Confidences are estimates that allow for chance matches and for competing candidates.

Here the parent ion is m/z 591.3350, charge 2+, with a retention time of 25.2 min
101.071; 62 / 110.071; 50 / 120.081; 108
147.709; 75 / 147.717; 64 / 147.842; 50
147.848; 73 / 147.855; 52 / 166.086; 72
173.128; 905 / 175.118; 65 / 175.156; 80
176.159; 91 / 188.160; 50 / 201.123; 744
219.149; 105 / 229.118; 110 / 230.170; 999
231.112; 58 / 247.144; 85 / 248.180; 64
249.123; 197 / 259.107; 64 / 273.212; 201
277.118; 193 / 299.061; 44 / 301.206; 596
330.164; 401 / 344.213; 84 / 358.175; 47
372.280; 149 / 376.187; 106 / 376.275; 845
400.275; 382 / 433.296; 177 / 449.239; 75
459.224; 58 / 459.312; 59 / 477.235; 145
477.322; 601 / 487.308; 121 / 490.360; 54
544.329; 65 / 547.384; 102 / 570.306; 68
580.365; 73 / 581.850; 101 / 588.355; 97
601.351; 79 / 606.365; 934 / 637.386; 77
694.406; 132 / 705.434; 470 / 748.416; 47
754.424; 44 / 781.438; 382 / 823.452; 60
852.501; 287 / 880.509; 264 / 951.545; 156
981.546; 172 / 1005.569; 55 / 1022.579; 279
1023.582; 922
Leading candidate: TVEFVETK[TMT6plex]
Reliability: high
Other contenders: -
Elemental formula: C51[13C]4H89N10[15N]O17
Share of listed intensity explained: 59%
Bond coverage: 6 of 7
Source protein: FprA family A-type flavoprotein (DQK91_13865, A0A6P1ZEH7)
Species: Oceanidesulfovibrio marinus
Precursor neutral mass: 1180.655 Da
Peak labels:
ion	m/z
y1	376.275
y2	477.322
y3	606.365
y4	705.434
y5	852.501
y6	981.546
b2	201.123
b3	330.164
b4	477.235
y2-H2O	459.312
y3-H2O	588.355
y4-H2O^2	344.213
b4-H2O	459.224
a2	173.128
a4	449.239
internal FV-CO	219.149
internal VE	229.118
internal FV	247.144
internal EF-CO	249.123
internal EF-H2O	259.107
internal EF	277.118
internal VEF-H2O	358.175
internal VEF	376.187
F immonium	120.081
cleaved tag	230.170

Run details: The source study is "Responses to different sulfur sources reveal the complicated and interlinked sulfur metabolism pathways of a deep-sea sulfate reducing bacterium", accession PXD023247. The sample under study is from Oceanidesulfovibrio marinus. The sample: run type: fraction series; strain: CS1; material: cells. Protease: trypsin. Instrument: Q Exactive Plus (fragmentation by HCD).